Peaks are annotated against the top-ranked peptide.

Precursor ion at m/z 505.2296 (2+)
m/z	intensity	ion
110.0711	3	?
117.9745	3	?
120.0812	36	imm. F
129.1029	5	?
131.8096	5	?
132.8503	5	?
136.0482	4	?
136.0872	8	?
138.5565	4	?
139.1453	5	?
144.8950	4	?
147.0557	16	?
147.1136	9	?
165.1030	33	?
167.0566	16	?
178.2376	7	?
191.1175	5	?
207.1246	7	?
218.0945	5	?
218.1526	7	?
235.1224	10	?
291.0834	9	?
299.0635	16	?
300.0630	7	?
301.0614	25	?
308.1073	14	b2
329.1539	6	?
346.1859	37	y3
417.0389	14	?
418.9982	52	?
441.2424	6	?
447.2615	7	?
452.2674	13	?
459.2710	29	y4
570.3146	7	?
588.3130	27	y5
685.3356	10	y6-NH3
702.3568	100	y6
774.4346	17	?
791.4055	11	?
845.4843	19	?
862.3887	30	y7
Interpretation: FC[+57.0215]NEIGNR
Conf.: confident
Alternatives: n/a
Mods: carbamidomethylation on C2
Molecular formula: C41H64N14O14S
Calculated monoisotopic mass: 1008.4447 Da
Precursor mass error: -0.1 ppm
Intensity explained: 43%
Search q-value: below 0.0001
Source protein: TPR_REGION domain-containing protein (rmd-2, Q8MQB5)
Location: 195-202

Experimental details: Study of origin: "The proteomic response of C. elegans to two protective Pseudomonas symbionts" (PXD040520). The sample derives from Caenorhabditis elegans. The sample: material: whole body; genotype: wild type; treatment: Pseudomonas lurida MYb11; time: 12 h post L4 (young adult); medium: peptone-free medium plates. Digested with trypsin. Recorded with HCD fragmentation (instrument: Orbitrap Fusion Lumos).